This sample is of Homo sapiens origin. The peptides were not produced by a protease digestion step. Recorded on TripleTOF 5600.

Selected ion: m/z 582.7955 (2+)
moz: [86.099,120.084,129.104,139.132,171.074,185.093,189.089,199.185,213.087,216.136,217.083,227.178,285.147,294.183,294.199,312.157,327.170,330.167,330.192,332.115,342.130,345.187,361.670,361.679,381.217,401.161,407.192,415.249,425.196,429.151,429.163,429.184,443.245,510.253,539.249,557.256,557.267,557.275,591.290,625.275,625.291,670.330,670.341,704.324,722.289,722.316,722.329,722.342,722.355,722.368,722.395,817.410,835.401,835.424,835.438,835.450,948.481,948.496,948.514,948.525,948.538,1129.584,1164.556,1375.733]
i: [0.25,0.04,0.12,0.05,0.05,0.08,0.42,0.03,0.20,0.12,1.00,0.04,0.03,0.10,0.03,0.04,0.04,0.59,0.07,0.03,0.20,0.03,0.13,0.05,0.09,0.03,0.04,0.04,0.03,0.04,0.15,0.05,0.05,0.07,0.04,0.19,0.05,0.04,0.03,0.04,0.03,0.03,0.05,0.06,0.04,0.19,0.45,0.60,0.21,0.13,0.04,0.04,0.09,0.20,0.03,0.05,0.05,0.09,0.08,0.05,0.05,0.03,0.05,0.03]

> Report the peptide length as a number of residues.
10 residues long.

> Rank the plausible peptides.
* SEILPDESKF | 0.99

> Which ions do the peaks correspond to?
86.099,immonium L/I
185.093,int(PD-CO)
189.089,a2
213.087,int(PD)
216.136,int(SK)
217.083,b2
227.178,int(IL)
294.183,y2
312.157,b3-H2O
330.167,b3
342.130,int(PDE)
361.670,y6++
381.217,y3
429.163,int(PDES)
443.245,b4
510.253,y4
557.256,int(PDESK)
625.275,y5
704.324,y6-H2O
722.342,y6
817.410,y7-H2O
835.424,y7
948.496,y8

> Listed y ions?
y2, y3, y4, y5, y6, y7 and y8.

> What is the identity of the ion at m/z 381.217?
m/z 381.217 is identified as y3, representing the last 3 residues (SKF), charge 1+.